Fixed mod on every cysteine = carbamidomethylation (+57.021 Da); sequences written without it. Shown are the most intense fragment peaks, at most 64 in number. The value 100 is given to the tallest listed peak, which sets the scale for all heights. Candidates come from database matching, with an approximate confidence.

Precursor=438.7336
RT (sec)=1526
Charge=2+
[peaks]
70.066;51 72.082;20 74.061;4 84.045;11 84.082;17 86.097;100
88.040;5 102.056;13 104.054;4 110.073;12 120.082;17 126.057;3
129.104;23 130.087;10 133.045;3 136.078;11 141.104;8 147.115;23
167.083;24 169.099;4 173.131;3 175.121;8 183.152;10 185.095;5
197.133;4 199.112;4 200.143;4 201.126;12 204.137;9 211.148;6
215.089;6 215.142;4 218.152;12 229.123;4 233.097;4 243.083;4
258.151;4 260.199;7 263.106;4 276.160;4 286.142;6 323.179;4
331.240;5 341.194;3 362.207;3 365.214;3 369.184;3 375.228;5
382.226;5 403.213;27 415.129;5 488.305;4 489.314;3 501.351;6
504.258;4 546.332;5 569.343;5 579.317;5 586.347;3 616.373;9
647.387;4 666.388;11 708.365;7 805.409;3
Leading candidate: APEDFLGK, probability 98%
Formula: C40H61N9O13
Theoretical neutral mass: 875.4389 Da
Precursor mass error: +15.7 ppm
Intensity explained: 54%
Bonds covered: 5 of 7
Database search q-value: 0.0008
Organism: Homo sapiens
Order not fixed by the main ion series: D4-L6
Peak identities: Imm-P (70.066), Imm-E-H2O (84.045), Imm-K-NH3 (84.082), Imm-L/I (86.097), Imm-D (88.040), Imm-E (102.056), Imm-F (120.082), y1-H2O (129.104), y1-NH3 (130.087), a2 (141.104), y1 (147.115), b2 (169.099), y2 (204.137), int(DF) (263.106), y7 2+ (403.213), y5 (579.317), y6 (708.365)

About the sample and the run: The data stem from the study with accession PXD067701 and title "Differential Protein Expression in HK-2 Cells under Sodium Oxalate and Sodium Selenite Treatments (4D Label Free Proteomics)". Sample species: Homo sapiens. Sample details: strain: HK-2; material: cells. Peptides were produced with trypsin as the protease. The peptide ions were fragmented by HCD; the mass spectrometer was Q Exactive.